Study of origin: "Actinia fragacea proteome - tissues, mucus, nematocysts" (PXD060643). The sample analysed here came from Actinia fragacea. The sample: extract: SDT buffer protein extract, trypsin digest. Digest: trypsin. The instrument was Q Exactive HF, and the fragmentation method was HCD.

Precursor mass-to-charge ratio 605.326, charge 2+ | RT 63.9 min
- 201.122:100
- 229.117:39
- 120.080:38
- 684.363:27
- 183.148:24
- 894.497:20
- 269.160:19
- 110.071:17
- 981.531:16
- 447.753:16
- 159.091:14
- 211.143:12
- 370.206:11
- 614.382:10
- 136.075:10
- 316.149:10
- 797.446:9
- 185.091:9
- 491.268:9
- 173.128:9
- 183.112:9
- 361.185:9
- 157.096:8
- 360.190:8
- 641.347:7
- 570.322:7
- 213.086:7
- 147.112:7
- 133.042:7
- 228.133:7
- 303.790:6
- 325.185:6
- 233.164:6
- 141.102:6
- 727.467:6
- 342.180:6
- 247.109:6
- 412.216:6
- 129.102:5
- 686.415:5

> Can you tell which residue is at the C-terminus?
L/I, that is, leucine or isoleucine.

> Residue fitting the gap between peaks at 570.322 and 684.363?
The two peaks differ by 114.041; this matches asparagine (N), residue mass 114.043.

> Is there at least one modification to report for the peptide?
No, there is none to report.

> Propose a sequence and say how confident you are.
{"DISPINSLTHL": "secure, 99%"}

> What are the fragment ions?
- 110.071: Imm-H
- 157.096: int. SP-CO
- 183.148: int. PI-CO
- 185.091: int. SP
- 201.122: a2
- 211.143: int. PI
- 228.133: int. IN
- 229.117: b2
- 269.160: y2
- 316.149: b3
- 325.185: int. PIN
- 370.206: y3
- 412.216: int. SPIN
- 447.753: y8++
- 491.268: y9++
- 570.322: y5
- 684.363: y6
- 797.446: y7
- 894.497: y8
- 981.531: y9